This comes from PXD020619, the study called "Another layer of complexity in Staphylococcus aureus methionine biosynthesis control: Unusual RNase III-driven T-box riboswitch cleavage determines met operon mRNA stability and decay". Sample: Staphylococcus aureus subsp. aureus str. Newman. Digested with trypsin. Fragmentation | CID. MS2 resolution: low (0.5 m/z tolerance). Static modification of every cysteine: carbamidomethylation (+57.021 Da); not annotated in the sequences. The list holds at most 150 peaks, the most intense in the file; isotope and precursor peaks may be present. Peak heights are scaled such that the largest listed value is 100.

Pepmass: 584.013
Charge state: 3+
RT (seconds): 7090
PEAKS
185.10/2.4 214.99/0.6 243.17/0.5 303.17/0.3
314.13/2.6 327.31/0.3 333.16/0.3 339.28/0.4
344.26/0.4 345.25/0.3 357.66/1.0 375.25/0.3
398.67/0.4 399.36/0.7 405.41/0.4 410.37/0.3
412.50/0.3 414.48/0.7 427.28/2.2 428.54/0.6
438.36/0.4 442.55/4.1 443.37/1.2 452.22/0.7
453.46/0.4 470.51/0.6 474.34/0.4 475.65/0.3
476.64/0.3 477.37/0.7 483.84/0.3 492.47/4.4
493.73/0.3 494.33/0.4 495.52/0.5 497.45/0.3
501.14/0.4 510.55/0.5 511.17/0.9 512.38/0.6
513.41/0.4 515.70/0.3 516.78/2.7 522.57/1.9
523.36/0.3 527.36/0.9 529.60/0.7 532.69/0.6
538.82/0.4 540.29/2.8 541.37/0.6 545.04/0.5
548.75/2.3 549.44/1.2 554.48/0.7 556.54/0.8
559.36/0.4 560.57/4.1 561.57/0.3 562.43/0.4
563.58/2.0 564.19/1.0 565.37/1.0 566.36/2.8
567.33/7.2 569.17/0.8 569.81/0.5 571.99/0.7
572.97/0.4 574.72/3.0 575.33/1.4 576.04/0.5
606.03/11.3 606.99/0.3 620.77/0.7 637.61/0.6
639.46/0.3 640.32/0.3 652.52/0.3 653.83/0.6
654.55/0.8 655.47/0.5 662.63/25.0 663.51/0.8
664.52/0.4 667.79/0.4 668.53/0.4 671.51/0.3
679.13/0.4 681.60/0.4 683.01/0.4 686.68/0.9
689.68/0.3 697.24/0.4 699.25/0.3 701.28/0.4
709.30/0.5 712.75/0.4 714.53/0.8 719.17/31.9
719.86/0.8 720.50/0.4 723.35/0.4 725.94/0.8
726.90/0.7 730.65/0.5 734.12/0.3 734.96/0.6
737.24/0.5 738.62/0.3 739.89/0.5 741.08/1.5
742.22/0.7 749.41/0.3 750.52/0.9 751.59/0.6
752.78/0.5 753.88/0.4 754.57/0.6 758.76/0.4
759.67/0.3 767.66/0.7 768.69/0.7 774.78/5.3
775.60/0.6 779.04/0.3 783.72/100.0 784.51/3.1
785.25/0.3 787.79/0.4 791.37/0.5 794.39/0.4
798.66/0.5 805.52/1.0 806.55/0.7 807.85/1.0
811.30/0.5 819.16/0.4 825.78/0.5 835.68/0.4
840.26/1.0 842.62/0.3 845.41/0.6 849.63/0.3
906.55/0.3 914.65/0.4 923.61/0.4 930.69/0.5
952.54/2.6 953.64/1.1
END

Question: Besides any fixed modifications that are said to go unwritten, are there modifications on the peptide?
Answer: No modifications to list.

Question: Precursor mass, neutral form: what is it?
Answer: Applying (m/z − 1.00728) × 3 yields 1749.017 Da.

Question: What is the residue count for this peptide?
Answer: Residues: 16.

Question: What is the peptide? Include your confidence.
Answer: {"ALEILNLVGLPNAEKR": 0.99}

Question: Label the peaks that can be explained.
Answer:
185.10 → b2
314.13 → b3
427.28 → b4
492.47 → y9²⁺
540.29 → b5
541.37 → b5 M+1
548.75 → y10²⁺
560.57 → y15³⁺
567.33 → b11²⁺
606.03 → y11²⁺
662.63 → y12²⁺
719.17 → y13²⁺
783.72 → y14²⁺

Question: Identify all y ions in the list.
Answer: y9, y10, y11, y12, y13, y14 and y15.

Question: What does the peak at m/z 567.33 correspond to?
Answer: Identity of m/z 567.33: b11²⁺ - the first 11 residues (ALEILNLVGLP), charge 2+.